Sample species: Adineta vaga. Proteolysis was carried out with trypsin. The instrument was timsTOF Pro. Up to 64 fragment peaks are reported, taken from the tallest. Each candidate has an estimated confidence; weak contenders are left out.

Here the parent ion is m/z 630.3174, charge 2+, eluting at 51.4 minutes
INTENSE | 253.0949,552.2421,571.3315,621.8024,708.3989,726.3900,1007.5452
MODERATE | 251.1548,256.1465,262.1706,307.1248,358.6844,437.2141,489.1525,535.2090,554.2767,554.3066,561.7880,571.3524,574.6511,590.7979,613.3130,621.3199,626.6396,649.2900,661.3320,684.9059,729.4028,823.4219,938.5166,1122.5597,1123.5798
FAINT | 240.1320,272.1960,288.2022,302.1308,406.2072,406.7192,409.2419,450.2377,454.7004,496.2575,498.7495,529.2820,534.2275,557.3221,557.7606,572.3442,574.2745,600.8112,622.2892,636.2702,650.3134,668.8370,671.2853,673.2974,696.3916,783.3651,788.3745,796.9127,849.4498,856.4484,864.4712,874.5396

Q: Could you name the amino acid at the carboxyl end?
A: Arginine, written R.

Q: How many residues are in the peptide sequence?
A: The peptide has 10 residues.

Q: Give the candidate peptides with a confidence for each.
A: HDALDHPWLR
Conf.: 0.99

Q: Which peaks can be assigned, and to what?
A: 253.09 b2+ | 288.20 y2+ | 437.21 b4+ | 534.23 b5-H2O+ | 552.24 b5+ | 554.31 y4-NH3+ | 561.79 y9++ | 571.33 y4+ | 621.32 prec-H2O++ | 621.80 prec-NH3++ | 671.29 b6-H2O+ | 708.40 y5+ | 823.42 y6+ | 1007.55 y8+ | 1122.56 y9+

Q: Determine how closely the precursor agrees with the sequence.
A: The calculated m/z is 630.3176, so the error is -0.4 ppm.